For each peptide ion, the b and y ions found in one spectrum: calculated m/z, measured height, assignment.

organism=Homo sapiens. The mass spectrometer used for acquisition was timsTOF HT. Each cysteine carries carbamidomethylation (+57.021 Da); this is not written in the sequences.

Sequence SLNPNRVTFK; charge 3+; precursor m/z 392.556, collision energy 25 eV
294.1812   64.1 = y2
431.2507   52.3 = y7²⁺
488.2722   100.0 = y8²⁺
650.3984   29.7 = y5
682.3631   46.9 = b6
764.4413   28.9 = y6
861.4941   60.2 = y7

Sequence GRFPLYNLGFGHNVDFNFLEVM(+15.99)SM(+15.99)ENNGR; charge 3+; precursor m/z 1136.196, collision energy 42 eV
460.2263   46.3 = y4
786.9072   55.0 = b14²⁺
844.4206   63.1 = b15²⁺
917.9548   40.3 = b16²⁺
970.3717   33.5 = y8
1018.5469   30.9 = b9
1048.5105   53.0 = b18²⁺
1069.4401   36.2 = y9
1092.9755   33.5 = y18²⁺
1105.0525   53.0 = b19²⁺
1121.4862   40.3 = y19²⁺
1169.5739   40.3 = b20²⁺
1195.0204   35.6 = y20²⁺
1219.1080   27.5 = b21²⁺
1222.6367   29.5 = b11
1523.6947   100.0 = y26²⁺

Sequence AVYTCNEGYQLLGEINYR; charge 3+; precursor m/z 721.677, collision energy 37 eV
334.1761   36.6 = b3
338.1823   10.1 = y2
432.7323   25.0 = y7²⁺
435.2238   34.0 = b4
452.2252   26.1 = y3
565.3093   54.5 = y4
694.3519   23.9 = y5
751.3734   100.0 = y6
838.3400   22.4 = b7
864.4574   17.9 = y7
895.3615   13.8 = b8
977.5414   24.6 = y8
1058.4248   23.9 = b9
1105.6000   11.6 = y9
1186.4834   13.1 = b10
1268.6633   9.7 = y10
1454.7274   14.2 = y12

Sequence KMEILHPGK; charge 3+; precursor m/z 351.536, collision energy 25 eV
301.1870   100.0 = y3
438.2459   14.3 = y4
502.2694   37.9 = b4
551.3300   17.6 = y5
615.3535   31.9 = b5
664.4141   33.0 = y6
793.4567   37.9 = y7

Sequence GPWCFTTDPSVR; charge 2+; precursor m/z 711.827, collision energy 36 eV
341.1608   14.4 = b3
458.2722   100.0 = y4
501.1915   5.5 = b4
573.2991   13.9 = y5
648.2599   18.9 = b5
674.3468   12.4 = y6
749.3076   9.3 = b6
775.3945   71.2 = y7
850.3552   11.4 = b7
922.4629   62.4 = y8
965.3822   14.6 = b8
1082.4935   56.3 = y9
1268.5729   21.9 = y10

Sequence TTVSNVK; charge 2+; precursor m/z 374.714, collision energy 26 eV
203.1026   20.8 = b2
360.2242   65.8 = y3
447.2562   32.5 = y4
546.3246   46.7 = y5
647.3723   100.0 = y6

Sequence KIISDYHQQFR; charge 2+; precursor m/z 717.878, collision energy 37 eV
322.1874   71.2 = y2
355.2704   88.8 = b3
450.2459   52.5 = y3
578.3045   78.8 = y4
715.3635   67.5 = y5
857.4516   82.5 = b7
878.4268   88.8 = y6
993.4537   78.8 = y7
1080.4857   100.0 = y8
1193.5698   52.5 = y9

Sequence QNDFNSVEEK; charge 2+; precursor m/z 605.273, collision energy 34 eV
276.1554   41.4 = y2
358.1357   31.8 = b3
405.1980   33.8 = y3
504.2664   38.2 = y4
591.2985   73.9 = y5
705.3414   100.0 = y6
852.4098   45.2 = y7
967.4367   28.7 = y8
1063.4327   24.8 = b9
1081.4796   17.8 = y9

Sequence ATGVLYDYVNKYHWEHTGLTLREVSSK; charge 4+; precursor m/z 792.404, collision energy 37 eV
230.1135   53.3 = b3
329.1819   28.4 = b4
420.2453   55.6 = y4
442.2660   36.7 = b5
595.8406   39.6 = y11²⁺
664.3701   39.6 = y12²⁺
728.8914   50.9 = y13²⁺
762.8777   33.1 = b13²⁺
818.4730   34.9 = y7
821.9310   100.0 = y14²⁺
890.4604   35.5 = y15²⁺
919.5207   30.2 = y8
920.4387   28.4 = b15²⁺
971.9921   33.1 = y16²⁺
1036.0397   26.0 = y17²⁺
1039.4919   30.2 = b17²⁺
1089.6262   24.3 = y10
1093.0610   45.0 = y18²⁺
1224.6260   43.2 = b11
1281.6404   35.5 = y21²⁺
1327.7328   21.9 = y12